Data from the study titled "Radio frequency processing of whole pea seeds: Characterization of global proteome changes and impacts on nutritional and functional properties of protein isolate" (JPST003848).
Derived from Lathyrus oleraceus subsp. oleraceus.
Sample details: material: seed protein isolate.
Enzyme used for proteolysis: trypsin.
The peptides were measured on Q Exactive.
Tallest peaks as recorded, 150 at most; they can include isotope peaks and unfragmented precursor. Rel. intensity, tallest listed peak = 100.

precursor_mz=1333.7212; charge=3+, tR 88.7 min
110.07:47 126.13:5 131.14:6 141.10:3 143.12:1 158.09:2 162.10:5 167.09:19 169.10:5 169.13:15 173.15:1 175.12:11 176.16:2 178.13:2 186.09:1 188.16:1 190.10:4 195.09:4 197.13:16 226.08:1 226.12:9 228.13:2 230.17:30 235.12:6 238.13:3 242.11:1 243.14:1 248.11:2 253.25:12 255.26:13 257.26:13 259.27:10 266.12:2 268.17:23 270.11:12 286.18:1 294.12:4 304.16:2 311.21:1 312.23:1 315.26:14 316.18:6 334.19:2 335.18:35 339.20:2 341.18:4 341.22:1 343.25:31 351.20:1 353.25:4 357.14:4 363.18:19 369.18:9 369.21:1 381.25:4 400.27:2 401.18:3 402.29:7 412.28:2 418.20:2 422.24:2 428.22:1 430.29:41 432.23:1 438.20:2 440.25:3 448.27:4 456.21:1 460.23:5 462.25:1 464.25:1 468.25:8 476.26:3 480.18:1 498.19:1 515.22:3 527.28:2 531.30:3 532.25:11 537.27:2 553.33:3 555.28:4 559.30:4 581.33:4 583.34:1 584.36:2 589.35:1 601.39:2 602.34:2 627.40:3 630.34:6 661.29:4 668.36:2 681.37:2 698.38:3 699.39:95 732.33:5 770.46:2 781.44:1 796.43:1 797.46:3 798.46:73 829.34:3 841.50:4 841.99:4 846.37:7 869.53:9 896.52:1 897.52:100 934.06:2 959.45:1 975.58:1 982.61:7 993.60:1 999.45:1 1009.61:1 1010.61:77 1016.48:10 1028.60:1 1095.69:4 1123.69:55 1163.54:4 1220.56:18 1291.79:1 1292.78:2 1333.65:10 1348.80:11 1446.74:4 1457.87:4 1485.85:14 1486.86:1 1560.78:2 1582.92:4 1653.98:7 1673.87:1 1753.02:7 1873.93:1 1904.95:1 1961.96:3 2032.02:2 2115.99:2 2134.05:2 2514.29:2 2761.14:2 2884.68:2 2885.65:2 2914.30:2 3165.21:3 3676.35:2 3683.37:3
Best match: (tmt)-LSPGDVVIIPAGHPVAITASSNLNLLGFGINAENNER [99%]
Modified residues: a TMT 6/10/11-plex tag on the N-terminus
Formula: C174[13C]4H289N48[15N]O55
Error: -0.3 ppm
Share of listed intensity explained: 79%
From protein: Convicilin (cvc, Q9M3X6)
Residues: 508-544
Taxon: Pisum sativum
Order not fixed by the main ion series: P3-G4, P10-A11, V15-A16, T18-A19, S20-L23
Peak labels: y1+ +R at 175.12 | y2+ +E at 304.16 | y3+ +N at 418.20 | y4+ +N at 532.25 | y5+ +E at 661.29 | y6+ +A at 732.33 | y7+ +N at 846.37 | y8+ +I at 959.45 | y9+ +G at 1016.48 | y10+ +F at 1163.54 | y11+ +G at 1220.56 | y13+ +LL at 1446.74 | y14+ +N at 1560.78 | y18+ at 1961.96 | y20+ +TA at 2134.05 | y24+ at 2514.29 | b1+ +(tmt)-L at 343.25 | b2+ +S at 430.29 | b4+ +PG at 584.36 | b5+ +D at 699.39 | b6+ +V at 798.46 | b7+ +V at 897.52 | b8+ +I at 1010.61 | b9+ +I at 1123.69 | b11+ +PA at 1291.79 | b12+ +G at 1348.80 | b13+ +H at 1485.85 | b14+ +P at 1582.92 | b16+ +VA at 1753.02 | y1-NH3+ at 158.09 | y3-NH3+ at 401.18 | y4-NH3+ at 515.22 | y7-NH3+ at 829.34 | y9-NH3+ at 999.45 | b2-H2O+ at 412.28 | b5-H2O+ at 681.37 | a1+ at 315.26 | a2+ at 402.29 | a6+ at 770.46 | a7+ at 869.53 | a8+ at 982.61 | a9+ at 1095.69 | a13+ at 1457.87 | internal PA-CO at 141.10 | internal GH-CO at 167.09 | internal PA at 169.10 | internal PV-CO at 169.13 | internal NA at 186.09 | internal GH at 195.09 | internal PV at 197.13 | internal PAG at 226.12 | internal NL at 228.13 | internal HP at 235.12 | internal SPG at 242.11 | internal AGH at 266.12 | internal PVA at 268.17 | internal PGD at 270.11 | internal AIT at 286.18 | internal VVI at 312.23 | internal HPV at 334.19 | internal IPAG at 339.20 | internal LNL at 341.22 | internal SPGD at 357.14 | internal PAGH at 363.18 | internal PGDV at 369.18 | internal PVAI at 381.25 | internal INAE at 428.22 | internal PAGHP at 460.23 | internal PGDVV at 468.25 | internal PVAITA at 553.33 | internal PAGHPV at 559.30 | internal PGDVVI at 581.33 | Imm-H at 110.07 | cleaved tag at 230.17 | reporter ion at 126.13 | reporter ion at 131.14 | b11+ isotope at 1292.78 | b13+ isotope at 1486.86